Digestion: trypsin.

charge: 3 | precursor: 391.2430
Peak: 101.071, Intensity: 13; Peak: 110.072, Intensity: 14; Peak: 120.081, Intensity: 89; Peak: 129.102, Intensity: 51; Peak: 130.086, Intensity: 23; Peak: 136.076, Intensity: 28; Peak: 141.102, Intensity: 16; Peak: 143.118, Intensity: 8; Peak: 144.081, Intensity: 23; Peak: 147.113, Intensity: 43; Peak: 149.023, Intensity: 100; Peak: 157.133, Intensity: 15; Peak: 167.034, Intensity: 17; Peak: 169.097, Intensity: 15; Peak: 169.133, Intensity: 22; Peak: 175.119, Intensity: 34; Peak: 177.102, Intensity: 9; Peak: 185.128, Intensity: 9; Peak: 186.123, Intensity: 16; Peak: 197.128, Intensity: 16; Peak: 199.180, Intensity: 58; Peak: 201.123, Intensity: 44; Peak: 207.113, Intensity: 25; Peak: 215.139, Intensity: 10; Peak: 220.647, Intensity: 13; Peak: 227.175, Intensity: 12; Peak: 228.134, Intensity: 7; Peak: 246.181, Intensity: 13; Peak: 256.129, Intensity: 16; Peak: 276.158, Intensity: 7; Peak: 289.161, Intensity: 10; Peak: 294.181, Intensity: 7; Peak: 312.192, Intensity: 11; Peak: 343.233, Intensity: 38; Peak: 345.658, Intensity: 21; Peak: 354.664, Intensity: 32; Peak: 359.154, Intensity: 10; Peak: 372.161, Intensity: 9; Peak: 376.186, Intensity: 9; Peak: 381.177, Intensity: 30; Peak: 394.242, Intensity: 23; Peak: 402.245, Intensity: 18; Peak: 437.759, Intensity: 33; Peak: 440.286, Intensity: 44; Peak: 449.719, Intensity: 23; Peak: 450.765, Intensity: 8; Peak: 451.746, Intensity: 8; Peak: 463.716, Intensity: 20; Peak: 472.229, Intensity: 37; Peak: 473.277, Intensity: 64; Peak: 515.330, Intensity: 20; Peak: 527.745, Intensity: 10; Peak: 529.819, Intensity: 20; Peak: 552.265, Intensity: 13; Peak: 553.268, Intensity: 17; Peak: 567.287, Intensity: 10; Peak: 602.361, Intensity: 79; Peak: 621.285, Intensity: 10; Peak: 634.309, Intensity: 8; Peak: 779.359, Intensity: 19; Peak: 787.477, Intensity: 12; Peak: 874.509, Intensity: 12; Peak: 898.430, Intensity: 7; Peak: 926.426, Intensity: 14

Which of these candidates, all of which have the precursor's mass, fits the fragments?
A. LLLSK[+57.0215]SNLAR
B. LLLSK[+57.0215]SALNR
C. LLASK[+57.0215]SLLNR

The peptide is LLASK[+57.0215]SLLNR (C). Compare the matched b and y ions: 4 for A, 6 for B and 12 for C.

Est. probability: 90%
Peak annotations:
m/z 175.119: y1
m/z 199.180: a2
m/z 227.175: b2
m/z 289.161: y2
m/z 394.242: y6 2+
m/z 402.245: y3
m/z 437.759: y7 2+
m/z 473.277: y8 2+
m/z 515.330: y4
m/z 529.819: y9 2+
m/z 602.361: y5
m/z 787.477: y6
m/z 874.509: y7